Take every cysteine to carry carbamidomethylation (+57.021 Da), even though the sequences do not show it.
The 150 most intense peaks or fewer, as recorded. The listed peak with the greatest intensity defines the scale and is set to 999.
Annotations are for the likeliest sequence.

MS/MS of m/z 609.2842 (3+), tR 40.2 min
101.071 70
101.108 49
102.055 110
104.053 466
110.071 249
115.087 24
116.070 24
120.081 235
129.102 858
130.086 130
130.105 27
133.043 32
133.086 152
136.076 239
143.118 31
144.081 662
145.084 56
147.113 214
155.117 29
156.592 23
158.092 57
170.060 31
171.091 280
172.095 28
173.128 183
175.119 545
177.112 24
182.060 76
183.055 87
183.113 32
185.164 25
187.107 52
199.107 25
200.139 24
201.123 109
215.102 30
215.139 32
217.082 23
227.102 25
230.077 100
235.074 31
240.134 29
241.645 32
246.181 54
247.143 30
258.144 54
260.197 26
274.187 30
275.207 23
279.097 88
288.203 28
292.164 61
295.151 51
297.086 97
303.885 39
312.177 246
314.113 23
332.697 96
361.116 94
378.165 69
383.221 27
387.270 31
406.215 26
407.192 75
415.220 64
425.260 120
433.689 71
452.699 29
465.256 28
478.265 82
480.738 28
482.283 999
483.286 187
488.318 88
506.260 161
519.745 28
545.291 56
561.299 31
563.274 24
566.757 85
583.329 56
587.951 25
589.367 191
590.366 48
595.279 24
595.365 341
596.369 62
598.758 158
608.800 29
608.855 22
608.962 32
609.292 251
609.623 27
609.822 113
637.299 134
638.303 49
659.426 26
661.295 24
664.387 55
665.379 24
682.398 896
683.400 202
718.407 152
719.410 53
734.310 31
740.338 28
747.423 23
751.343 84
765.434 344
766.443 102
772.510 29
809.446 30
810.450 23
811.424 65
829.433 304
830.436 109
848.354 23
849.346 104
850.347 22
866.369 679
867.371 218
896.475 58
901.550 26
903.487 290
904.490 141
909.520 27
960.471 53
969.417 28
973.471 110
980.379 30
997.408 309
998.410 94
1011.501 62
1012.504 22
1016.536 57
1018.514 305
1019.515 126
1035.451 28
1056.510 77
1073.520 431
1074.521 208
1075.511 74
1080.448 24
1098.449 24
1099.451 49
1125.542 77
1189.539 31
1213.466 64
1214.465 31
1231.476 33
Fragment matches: 101.11 -> a1, 104.05 -> imm(M), 110.07 -> imm(H), 136.08 -> imm(Y), 156.59 -> y2++, 158.09 -> y1-NH3, 173.13 -> int SL-CO, 175.12 -> y1, 183.11 -> int SL-H2O, 187.11 -> int DV-CO, 201.12 -> int SL, 215.10 -> int DV, 230.08 -> int ND, 235.07 -> int M(+15.99)S, 240.13 -> int SLG-H2O, 241.65 -> y4++, 258.14 -> int SLG, 279.10 -> int YD, 292.16 -> b2, 295.15 -> y2-NH3, 312.18 -> y2, 332.70 -> y6-H2O++, 361.12 -> int MND, 378.17 -> int YDV, 383.22 -> y7-CH4SO++, 406.22 -> y7-H2O++, 407.19 -> b3, 415.22 -> y7++, 425.26 -> y3, 433.69 -> b7++, 465.26 -> y4-NH3, 478.27 -> a4, 480.74 -> y8++, 482.28 -> y4, 483.29 -> y4 iso1, 506.26 -> b4, 563.27 -> y10-CH4SO++, 587.95 -> precursor-CH4SO+++, 595.28 -> y10++, 595.37 -> y5, 596.37 -> y5 iso1, 637.30 -> b5, 638.30 -> b5 iso1, 664.39 -> y6-H2O, 682.40 -> y6, 683.40 -> y6 iso1, 734.31 -> b6-NH3, 751.34 -> b6, 765.43 -> y7-CH4SO, 766.44 -> y7-CH4SO iso1, 811.42 -> y7-H2O, 829.43 -> y7, 830.44 -> y7 iso1, 848.35 -> b7-H2O, 849.35 -> b7-NH3, 850.35 -> b7-NH3 iso1, 866.37 -> b7, 867.37 -> b7 iso1, 896.48 -> y8-CH4SO, 960.47 -> y8, 969.42 -> a8, 980.38 -> b8-NH3, 997.41 -> b8, 998.41 -> b8 iso1, 1011.50 -> y9-CH4SO, 1012.50 -> y9-CH4SO iso1, 1080.45 -> b9-CH4SO, 1125.54 -> y10-CH4SO, 1189.54 -> y10, 1213.47 -> b10-H2O, 1214.47 -> b10-H2O iso1, 1231.48 -> b10
Proposed sequence: KYDVMNDMM(+15.99)SLGIHR
Confidence: 0.99
Modifications: oxidation on M9 | Molecular formula: C76H124N22O24S3 | Calculated monoisotopic mass: 1824.8321 Da | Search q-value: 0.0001 | Protein match: 2-methoxy-6-polyprenyl-1,4-benzoquinol methylase, mitochondrial (COQ5, Q5HYK3) | Protein's organism: Homo sapiens | Neutral mass: 1824.831 Da | Order taken from the database: K1-Y2

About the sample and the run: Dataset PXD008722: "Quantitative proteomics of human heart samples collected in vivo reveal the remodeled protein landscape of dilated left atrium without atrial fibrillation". Taxonomy: Homo sapiens. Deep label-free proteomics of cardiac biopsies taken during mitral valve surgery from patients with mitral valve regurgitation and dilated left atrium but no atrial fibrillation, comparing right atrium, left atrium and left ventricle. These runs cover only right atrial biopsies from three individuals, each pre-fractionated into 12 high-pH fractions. Recorded for this sample: material: right atrium biopsy; clinical group: mitral valve regurgitation; fraction: 10. Enzymatic digestion was performed using trypsin. Acquisition details: instrument Q Exactive, fragmentation HCD.